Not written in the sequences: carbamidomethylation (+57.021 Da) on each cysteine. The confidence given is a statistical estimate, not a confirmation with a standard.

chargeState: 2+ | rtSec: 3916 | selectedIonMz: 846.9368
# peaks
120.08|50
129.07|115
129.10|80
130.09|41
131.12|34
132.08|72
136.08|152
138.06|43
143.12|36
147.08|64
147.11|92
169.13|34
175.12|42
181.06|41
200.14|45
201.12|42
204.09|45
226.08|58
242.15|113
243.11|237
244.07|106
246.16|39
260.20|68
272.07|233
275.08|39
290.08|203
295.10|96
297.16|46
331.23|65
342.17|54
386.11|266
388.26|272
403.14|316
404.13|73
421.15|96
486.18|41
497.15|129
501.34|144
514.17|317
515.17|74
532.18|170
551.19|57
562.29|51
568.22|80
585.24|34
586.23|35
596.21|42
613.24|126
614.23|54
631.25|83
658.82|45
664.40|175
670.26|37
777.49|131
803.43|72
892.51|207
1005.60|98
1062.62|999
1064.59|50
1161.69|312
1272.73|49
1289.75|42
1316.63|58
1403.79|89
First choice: ECNQVGLDIYLGAIK
Confidence: confident
Not ruled out: none in contention
Mods: only the fixed ones
Calculated mass: 1691.8553 Da
Matched intensity: 76%
Protein match: Glutathione S-transferase (PSYICH_LOCUS3508, A0A9P0CEJ0)
Location: 199-213
Species: Psylliodes chrysocephalus
Neutral mass: 1691.859 Da
Residues whose order the peaks leave open: E1-C2
Annotated peaks: 129.07 (int(GA)), 129.10 (y1-H2O), 130.09 (y1-NH3), 136.08 (imm. Y), 147.11 (y1), 242.15 (int(LGA)), 243.11 (int(NQ)), 260.20 (y2), 272.07 (b2-H2O), 275.08 (int(CN)), 290.08 (b2), 331.23 (y3), 342.17 (int(NQV)), 386.11 (b3-H2O), 388.26 (y4), 403.14 (int(CNQ)), 404.13 (b3), 501.34 (y5), 514.17 (b4-H2O), 532.18 (b4), 613.24 (b5-H2O), 614.23 (b5-NH3), 631.25 (b5), 664.40 (y6), 670.26 (b6-H2O), 777.49 (y7), 892.51 (y8), 1005.60 (y9), 1062.62 (y10), 1161.69 (y11), 1272.73 (y12-NH3), 1289.75 (y12), 1403.79 (y13)

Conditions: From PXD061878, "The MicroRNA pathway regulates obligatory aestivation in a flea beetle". The sample analysed here came from Psylliodes chrysocephalus. Sample details: material: whole body, adult females (pool of 4). Protein digestion was performed with trypsin. These are HCD spectra acquired on Q Exactive.